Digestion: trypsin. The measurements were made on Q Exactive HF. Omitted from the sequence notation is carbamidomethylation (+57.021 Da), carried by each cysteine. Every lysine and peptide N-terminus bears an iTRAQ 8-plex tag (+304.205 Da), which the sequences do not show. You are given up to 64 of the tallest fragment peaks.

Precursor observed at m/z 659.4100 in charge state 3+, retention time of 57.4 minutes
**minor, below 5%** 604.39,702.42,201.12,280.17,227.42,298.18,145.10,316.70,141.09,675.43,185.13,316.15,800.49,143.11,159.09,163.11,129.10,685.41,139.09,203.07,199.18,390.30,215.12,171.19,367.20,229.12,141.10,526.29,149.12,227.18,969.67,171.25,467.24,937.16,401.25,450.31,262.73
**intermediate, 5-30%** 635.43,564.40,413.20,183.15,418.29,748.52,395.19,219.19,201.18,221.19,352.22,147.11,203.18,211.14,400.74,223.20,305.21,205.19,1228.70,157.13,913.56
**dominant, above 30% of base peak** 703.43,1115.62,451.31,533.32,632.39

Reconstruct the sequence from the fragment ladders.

With m/z 659.4100 and charge 3+, the precursor has a neutral mass of 1975.208 Da.

We read the y series from the C-terminus, starting from water plus a proton (19.018):
y1 451.31: +432.29 = K(+304.21)
y2 564.40: +113.09 = L/I
y3 635.43: +71.03 = A
y4 748.52: +113.09 = L/I
Going from the last y ion to the whole peptide (MH+): 1227.70 = unidentified residues

We read the b series from the N-terminus, starting from a proton (1.007):
b1 418.29: +417.28 = L/I with the terminal +304.21
b2 533.32: +115.03 = D
b3 632.39: +99.07 = V
b4 703.43: +71.04 = A
b6 913.56: +210.13 = a gap, perhaps L/I + P
b8 1115.62: +202.06 = a gap, perhaps A + M, or D + S
b9 1228.70: +113.08 = L/I

These singly charged ions give only part of the sequence: LDVA<gap 210.13><gap 202.06>LLALK. Leu and Ile weigh the same, so both are written L.

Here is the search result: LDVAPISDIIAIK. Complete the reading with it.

210.13 = PI (calculated 210.137)
202.06 = SD (calculated 202.059)
The whole peptide comes to 1975.218 Da, against 1975.208 measured.

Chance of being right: 99%
Assignments: 451.31 -> y1, 564.40 -> y2, 635.43 -> y3, 748.52 -> y4, 418.29 -> b1, 533.32 -> b2, 632.39 -> b3, 703.43 -> b4, 913.56 -> b6, 1115.62 -> b8, 1228.70 -> b9, 685.41 -> b4-H2O, 390.30 -> a1, 604.39 -> a3, 675.43 -> a4, 157.13 -> int(IA-CO), 183.15 -> int(PI-CO), 185.13 -> int(IA), 199.18 -> int(II-CO), 211.14 -> int(PI), 227.18 -> int(II), 280.17 -> int(PIS-H2O), 298.18 -> int(PIS), 316.15 -> int(ISD), 413.20 -> int(PISD), 305.21 -> intact tag